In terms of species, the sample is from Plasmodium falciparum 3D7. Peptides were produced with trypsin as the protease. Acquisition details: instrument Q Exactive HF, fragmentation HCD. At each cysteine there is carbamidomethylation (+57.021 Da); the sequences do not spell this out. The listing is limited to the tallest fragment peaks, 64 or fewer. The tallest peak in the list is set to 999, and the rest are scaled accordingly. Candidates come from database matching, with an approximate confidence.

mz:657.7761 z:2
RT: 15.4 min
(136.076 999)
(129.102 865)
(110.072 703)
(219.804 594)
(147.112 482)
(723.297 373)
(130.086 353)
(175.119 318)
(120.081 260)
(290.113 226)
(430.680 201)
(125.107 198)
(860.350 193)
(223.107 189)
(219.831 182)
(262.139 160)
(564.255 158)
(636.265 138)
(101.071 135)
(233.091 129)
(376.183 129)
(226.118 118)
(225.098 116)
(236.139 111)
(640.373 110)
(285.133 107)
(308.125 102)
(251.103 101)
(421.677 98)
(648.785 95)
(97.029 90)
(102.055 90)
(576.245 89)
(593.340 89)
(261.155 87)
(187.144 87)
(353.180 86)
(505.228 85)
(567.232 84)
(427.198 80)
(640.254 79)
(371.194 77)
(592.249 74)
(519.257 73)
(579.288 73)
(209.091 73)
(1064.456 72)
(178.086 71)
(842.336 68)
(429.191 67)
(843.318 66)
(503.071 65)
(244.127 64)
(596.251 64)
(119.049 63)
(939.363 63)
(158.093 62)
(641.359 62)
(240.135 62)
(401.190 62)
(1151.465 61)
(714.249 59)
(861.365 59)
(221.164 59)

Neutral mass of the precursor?
1313.538 Da, which is the difference m/z − 1.00728 multiplied by 2.

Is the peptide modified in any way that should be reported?
Nope.

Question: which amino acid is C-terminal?
Lysine, K.

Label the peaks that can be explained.
147.11 = y1 +K; 262.14 = y2 +D; 376.18 = y3 +N; 505.23 = y4 +E; 636.27 = y5 +M; 723.30 = y6 +S; 860.35 = y7 +H; 430.68 = y7++; 1064.46 = y9 +GF; 1151.47 = y10 +S; 576.25 = y10++; 251.10 = b2 +YS; 308.13 = b3 +G; 592.25 = b5 +FH; 939.36 = b8 +SME; 129.10 = y1-H2O; 130.09 = y1-NH3; 244.13 = y2-H2O; 842.34 = y7-H2O; 843.32 = y7-NH3; 421.68 = y7-H2O++; 567.23 = y10-H2O++; 233.09 = b2-H2O; 290.11 = b3-H2O; 223.11 = a2; 564.26 = a5; 225.10 = int. HS; 285.13 = int. FH; 102.06 = imm. E; 110.07 = imm. H; 120.08 = imm. F; 136.08 = imm. Y

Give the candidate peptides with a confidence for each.
YSGFHSMENDK (confidence 99%)

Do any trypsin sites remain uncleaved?
The peptide contains none.

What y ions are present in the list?
y1, y2, y3, y4, y5, y6, y7, y9 and y10.

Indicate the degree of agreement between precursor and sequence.
The calculated m/z comes out at 657.7746, for an error of +2.3 ppm.